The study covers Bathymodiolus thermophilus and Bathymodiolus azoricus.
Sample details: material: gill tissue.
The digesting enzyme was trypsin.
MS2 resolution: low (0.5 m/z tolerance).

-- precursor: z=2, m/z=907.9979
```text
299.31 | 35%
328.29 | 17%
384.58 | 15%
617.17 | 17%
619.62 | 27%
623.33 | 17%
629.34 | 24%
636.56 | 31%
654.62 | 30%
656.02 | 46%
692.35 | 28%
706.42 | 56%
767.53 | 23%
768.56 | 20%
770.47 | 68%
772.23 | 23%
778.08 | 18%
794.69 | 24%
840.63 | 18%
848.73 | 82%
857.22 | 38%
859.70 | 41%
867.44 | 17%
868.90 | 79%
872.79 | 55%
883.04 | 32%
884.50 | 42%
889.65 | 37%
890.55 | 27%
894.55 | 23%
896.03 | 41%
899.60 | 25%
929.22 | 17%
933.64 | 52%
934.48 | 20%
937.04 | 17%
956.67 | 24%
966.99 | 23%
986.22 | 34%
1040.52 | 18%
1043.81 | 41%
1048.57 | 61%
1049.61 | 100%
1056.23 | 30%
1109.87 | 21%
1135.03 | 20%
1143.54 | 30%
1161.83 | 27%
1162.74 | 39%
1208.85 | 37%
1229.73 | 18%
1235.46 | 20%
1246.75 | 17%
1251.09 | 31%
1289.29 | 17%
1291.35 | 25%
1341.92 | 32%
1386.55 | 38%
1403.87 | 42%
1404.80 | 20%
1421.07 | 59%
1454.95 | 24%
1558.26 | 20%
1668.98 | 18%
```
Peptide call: IQGIEIIDLNSGSNTLK
Confidence: secure
Not ruled out: none close
Modified residues: none
Elemental formula: C78H135N21O28
Explained intensity: 24%
Cleavages seen: 9 of 16
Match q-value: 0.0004
Neutral mass: 1813.981 Da
Matched peaks: 299.31 -> b3; 619.62 -> y6; 636.56 -> b6-H2O; 654.62 -> b6; 706.42 -> y7; 767.53 -> b7; 933.64 -> y9; 934.48 -> y9 M+1; 1048.57 -> y10; 1109.87 -> b10; 1161.83 -> y11; 1403.87 -> y13; 1404.80 -> y13 M+1; 1454.95 -> b14; 1668.98 -> b16